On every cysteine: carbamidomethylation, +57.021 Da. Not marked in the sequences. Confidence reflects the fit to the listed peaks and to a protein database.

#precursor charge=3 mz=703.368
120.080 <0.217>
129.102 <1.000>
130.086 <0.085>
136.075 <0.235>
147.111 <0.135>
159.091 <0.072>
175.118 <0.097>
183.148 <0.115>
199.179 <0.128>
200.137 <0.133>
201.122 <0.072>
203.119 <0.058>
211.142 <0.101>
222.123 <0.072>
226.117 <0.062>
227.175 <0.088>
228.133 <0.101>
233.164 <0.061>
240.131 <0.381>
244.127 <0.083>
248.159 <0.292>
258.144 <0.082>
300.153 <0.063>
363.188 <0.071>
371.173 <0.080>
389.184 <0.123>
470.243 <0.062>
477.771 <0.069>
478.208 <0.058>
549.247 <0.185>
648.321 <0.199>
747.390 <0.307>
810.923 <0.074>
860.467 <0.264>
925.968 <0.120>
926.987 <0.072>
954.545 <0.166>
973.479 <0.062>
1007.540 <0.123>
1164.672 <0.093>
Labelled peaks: 129.102 = y1-H2O, 240.131 = b2-H2O, 747.390 = y7, 248.159 = y2, 860.467 = y8, 120.080 = imm F, 648.321 = y6, 549.247 = y5, 147.111 = y1, 389.184 = b3, 1007.540 = y9, 925.968 = y17++, 130.086 = y1-NH3, 244.127 = int. DK, 258.144 = b2, 371.173 = b3-H2O, 810.923 = y15++, 363.188 = y3, 300.153 = int. VEA, 470.243 = b4-H2O, 973.479 = b9, 478.208 = y4
Rank 1: EKMVEAVADKFIVVADDTK - 99%
Mods: none; Molecular formula: C93H154N22O31S; Monoisotopic mass: 2107.0871 Da; Cleavages seen: 13 of 18; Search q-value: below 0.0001; Neutral mass: 2107.082 Da

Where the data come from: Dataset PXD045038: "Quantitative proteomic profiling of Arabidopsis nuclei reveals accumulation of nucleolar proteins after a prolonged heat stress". The sample analysed here came from Arabidopsis thaliana. The sample: strain: Col-0; material: seedling nuclei; time: 15-day-old seedlings; medium: MS medium with 1% sucrose; extract: nuclear protein extract. Protease for the digest: trypsin. Instrument | Q Exactive Plus.